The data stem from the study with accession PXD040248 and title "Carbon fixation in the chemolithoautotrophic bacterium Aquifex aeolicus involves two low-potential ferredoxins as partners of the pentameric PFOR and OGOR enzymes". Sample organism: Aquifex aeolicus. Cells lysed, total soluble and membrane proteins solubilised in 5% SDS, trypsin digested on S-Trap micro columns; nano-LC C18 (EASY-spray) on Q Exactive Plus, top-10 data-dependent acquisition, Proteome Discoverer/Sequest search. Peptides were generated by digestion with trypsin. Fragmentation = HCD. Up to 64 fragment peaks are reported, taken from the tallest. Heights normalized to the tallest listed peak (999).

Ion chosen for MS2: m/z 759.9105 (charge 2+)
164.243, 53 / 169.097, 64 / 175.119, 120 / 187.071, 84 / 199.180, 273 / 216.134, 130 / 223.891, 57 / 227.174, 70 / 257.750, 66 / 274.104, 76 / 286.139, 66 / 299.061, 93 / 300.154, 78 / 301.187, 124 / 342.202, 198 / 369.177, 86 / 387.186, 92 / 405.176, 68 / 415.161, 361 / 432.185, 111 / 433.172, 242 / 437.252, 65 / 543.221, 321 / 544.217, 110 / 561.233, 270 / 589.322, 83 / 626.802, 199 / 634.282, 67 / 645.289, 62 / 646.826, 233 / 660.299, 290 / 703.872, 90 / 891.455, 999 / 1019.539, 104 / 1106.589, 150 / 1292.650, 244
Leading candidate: IIDASKPVEEVYR
Confidence: 99%
PTMs: none; Elemental formula: C68H111N17O22; Precursor error: -1.7 ppm; Intensity explained: 52%; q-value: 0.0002; Taxon: Aquifex aeolicus; Residues whose order the peaks leave open: P7-E10, V11-Y12
Peaks accounted for: 175.12 -> y1, 437.25 -> y3, 891.46 -> y7, 1019.54 -> y8, 1106.59 -> y9, 589.32 -> y10^2, 1292.65 -> y11, 646.83 -> y11^2, 227.17 -> b2, 342.20 -> b3, 199.18 -> a2, 187.07 -> internal DA, 216.13 -> internal SK, 274.10 -> internal DAS, 300.15 -> internal IDA, 387.19 -> internal IDAS